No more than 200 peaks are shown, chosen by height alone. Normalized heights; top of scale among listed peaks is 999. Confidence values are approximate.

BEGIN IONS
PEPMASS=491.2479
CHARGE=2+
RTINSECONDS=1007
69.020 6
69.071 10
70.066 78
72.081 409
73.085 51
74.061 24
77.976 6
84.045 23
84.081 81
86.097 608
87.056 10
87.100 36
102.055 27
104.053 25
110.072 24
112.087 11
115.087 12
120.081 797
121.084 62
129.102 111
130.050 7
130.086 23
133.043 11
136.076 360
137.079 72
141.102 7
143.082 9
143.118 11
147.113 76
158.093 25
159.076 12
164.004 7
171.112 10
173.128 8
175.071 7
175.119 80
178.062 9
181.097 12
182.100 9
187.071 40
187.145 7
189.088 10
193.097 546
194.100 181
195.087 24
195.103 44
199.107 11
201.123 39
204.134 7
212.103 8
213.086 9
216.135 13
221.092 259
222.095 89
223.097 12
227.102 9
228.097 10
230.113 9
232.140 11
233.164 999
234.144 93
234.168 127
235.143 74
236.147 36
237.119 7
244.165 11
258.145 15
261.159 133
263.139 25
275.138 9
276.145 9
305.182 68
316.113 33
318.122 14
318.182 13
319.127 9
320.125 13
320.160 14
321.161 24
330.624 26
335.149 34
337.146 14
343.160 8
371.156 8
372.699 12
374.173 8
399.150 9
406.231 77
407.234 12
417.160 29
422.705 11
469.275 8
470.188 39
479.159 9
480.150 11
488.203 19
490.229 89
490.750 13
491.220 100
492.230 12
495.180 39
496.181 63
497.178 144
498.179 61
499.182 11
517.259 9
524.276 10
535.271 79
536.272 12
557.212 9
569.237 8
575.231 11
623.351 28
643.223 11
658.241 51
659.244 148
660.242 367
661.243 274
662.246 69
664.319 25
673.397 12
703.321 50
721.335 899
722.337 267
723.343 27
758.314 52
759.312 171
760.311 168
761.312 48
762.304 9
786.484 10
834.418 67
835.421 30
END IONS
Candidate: FIGEETASK - 0.99
Modifications: none; Elemental formula: C43H68N10O16; Theoretical neutral mass: 980.4815 Da; Share of listed intensity explained: 50%; Backbone bonds with an ion: 8 of 8; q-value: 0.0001; Source protein: Inositol-1-monophosphatase (NEZAVI_LOCUS11230, A0A9P0HI28); Location: 68-76; Protein's organism: Nezara viridula; Observed mass: 980.481 Da; Order taken from the database: none
Peaks accounted for: imm T (74.061) | imm E-H2O (84.045) | imm K-NH3 (84.081) | imm L/I (86.097) | imm L/I isotope (87.100) | imm E (102.055) | imm F (120.081) | imm F isotope (121.084) | y1-H2O (129.102) | y1-NH3 (130.086) | internal IG-CO (143.118) | y1 (147.113) | internal AS (159.076) | internal IG (171.112) | internal GE (187.071) | y2-H2O (216.135) | a2 (233.164) | y2 (234.144) | a2 isotope (234.168) | b2 (261.159) | y3 (305.182) | internal GEE (316.113) | b3 (318.182) | y4 (406.231) | y4 isotope (407.234) | internal GEET (417.160) | y5-H2O (517.259) | y5 (535.271) | y5 isotope (536.272) | y6 (664.319) | y7-H2O (703.321) | y7 (721.335) | y7 isotope (722.337) | y7 2nd isotope (723.343) | y8 (834.418) | y8 isotope (835.421)

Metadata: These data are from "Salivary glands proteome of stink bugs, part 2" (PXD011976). The specimen is from Nezara viridula. Recorded for this sample: material: salivary glands; sex and stage: mature female; extract: soluble protein extract, trypsin digest. The proteins were cleaved with trypsin. Spectra were acquired on Q Exactive Plus.